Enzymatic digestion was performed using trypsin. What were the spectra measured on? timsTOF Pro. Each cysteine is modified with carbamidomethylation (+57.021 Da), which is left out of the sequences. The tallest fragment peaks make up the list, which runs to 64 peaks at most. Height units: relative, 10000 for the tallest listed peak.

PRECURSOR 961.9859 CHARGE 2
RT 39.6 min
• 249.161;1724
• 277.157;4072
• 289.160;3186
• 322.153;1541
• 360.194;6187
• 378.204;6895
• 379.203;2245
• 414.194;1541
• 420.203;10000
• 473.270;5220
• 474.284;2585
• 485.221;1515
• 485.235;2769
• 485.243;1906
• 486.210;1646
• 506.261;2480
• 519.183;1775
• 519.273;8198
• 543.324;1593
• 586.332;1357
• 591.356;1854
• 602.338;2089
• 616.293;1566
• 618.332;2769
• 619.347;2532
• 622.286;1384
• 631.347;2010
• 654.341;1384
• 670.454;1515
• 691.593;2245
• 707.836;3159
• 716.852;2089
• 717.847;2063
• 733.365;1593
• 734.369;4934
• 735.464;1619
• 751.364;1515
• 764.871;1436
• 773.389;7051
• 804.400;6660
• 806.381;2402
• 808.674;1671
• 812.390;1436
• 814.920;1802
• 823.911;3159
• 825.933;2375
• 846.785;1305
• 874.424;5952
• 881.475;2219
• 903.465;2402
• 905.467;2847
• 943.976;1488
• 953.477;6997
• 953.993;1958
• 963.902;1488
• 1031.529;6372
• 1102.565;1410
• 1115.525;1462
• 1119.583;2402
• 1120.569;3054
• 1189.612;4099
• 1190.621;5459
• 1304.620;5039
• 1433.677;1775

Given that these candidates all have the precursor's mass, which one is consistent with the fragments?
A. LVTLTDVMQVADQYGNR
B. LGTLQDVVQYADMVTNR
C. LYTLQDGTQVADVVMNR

C, which is LYTLQDGTQVADVVMNR. b and y ions that find a matching peak: 1 for A, 3 for B and 19 for C.

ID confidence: 99%
Interpreted peaks: 249.161 a2 | 277.157 b2 | 289.160 y2 | 360.194 b3-H2O | 378.204 b3 | 420.203 y3 | 473.270 b4-H2O | 506.261 int YTLQ | 519.273 y4 | 618.332 y5 | 619.347 b5 | 707.836 y13-H2O++ | 716.852 y13++ | 733.365 y6 | 734.369 b6 | 764.871 y14-NH3++ | 773.389 y14++ | 804.400 y7 | 814.920 y15-H2O++ | 823.911 y15++ | 874.424 b8-H2O | 903.465 y8 | 953.477 p-NH3++ | 1031.529 y9 | 1119.583 b10 | 1189.612 y11 | 1190.621 b11 | 1304.620 y12